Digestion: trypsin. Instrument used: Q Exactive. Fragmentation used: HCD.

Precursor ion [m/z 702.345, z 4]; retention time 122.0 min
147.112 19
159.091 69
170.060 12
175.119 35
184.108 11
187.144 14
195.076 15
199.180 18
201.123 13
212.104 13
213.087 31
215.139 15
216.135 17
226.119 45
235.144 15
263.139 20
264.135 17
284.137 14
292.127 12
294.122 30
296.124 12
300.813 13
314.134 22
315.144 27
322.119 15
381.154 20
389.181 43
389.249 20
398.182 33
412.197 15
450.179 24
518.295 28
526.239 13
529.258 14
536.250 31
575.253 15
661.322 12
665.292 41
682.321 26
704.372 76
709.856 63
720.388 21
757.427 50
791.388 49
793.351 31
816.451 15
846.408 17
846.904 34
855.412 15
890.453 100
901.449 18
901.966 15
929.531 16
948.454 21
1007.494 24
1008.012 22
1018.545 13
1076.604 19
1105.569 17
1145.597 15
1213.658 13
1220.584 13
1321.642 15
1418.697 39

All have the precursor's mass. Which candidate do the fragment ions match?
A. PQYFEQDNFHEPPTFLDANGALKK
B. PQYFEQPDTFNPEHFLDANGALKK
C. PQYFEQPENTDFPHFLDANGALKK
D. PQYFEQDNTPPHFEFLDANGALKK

Selected: B, PQYFEQPDTFNPEHFLDANGALKK. Ion types: b and y; matched: 10 for A, 13 for B, 11 for C and 10 for D.

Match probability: 99%
Peak assignments: y1 at 147.112, b2 at 226.119, PDT-H2O internal at 296.124, PDT internal at 314.134, b3 at 389.181, b4 at 536.250, b5 at 665.292, y13^2 at 720.388, b6 at 793.351, y8 at 816.451, y16^2 at 901.449, y9 at 929.531, y18^2 at 1007.494, y10 at 1076.604, y11 at 1213.658